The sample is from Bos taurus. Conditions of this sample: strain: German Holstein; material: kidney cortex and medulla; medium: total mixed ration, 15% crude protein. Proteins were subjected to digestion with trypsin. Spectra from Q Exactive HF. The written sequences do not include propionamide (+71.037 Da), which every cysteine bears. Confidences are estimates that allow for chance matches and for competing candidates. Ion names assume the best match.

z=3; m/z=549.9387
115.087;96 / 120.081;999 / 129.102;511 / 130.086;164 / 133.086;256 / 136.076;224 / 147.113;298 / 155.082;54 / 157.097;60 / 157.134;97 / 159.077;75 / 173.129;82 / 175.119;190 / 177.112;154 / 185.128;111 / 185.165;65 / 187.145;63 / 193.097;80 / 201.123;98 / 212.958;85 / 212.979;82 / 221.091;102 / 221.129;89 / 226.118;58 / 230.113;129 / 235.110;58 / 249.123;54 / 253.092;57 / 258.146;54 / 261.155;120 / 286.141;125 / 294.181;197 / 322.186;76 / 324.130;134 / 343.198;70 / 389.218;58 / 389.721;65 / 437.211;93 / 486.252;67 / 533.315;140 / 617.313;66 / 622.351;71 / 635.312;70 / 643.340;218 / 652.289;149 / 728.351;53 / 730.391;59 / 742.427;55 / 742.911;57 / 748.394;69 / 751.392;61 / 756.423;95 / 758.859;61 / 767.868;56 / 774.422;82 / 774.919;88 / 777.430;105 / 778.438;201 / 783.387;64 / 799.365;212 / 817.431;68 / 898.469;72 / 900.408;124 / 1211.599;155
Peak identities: y1 147.11, y2 294.18, y5 652.29, y6 799.37, y7 900.41, y10 1211.60, y13^2 767.87, b2 185.13, b4 437.21, b6 635.31, b7 748.39, y1-H2O 129.10, y1-NH3 130.09, y13-H2O^2 758.86, b6-H2O 617.31, b7-H2O 730.39, a2 157.13, int. ADH 324.13, immonium F 120.08
Suggested sequence: IADHPTLTFNEDFK - firm
Precursor error: +0.1 ppm | Explained intensity: 46% | Bonds covered: 9 of 13 | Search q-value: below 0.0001 | From protein: Sorting nexin 7 (SNX7, F2Z4F6) | Protein positions: 212-225 | Taxon: Bos taurus | Neutral mass: 1646.794 Da
Likely also present: TGAIIPELER, 2+, precursor 549.81. Ions: b2 159.08, y1 175.12, b3 230.11, b4 343.20, y5 643.34, y6 756.42